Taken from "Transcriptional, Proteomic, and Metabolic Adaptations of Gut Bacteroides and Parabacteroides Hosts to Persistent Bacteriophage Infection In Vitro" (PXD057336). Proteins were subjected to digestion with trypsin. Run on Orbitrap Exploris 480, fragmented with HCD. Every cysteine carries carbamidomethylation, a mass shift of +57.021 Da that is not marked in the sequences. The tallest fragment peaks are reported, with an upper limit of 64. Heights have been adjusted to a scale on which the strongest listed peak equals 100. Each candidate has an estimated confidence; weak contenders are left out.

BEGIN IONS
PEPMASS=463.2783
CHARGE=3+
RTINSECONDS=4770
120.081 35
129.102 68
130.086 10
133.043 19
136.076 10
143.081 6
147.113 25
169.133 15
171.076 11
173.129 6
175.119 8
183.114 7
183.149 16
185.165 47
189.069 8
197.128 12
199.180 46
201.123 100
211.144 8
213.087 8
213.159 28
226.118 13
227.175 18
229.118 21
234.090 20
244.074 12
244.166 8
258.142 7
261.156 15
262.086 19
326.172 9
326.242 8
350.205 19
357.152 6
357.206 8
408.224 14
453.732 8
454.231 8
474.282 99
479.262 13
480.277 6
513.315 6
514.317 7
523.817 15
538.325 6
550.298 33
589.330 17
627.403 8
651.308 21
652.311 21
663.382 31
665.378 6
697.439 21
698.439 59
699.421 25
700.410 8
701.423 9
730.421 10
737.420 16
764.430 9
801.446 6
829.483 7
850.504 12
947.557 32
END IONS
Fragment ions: 147.113 (y1 +K); 480.277 (y4 +YGI); 737.420 (y6 +EK); 850.504 (y7 +I); 947.557 (y8 +P); 474.282 (y8++); 523.817 (y9++ +V); 229.118 (b2 +DL); 538.325 (b5 +IVP); 129.102 (y1-H2O); 130.086 (y1-NH3); 201.123 (a2); 326.242 (LIV internal); 136.076 (imm Y)
Candidate peptides:
1. DLIVPIEKYGIK | firm, 99%
Modified residues: none; Molecular formula: C66H110N14O18; Share of listed intensity explained: 36%; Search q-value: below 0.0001; Taxon: Bacteroides intestinalis; Precursor neutral mass: 1386.813 Da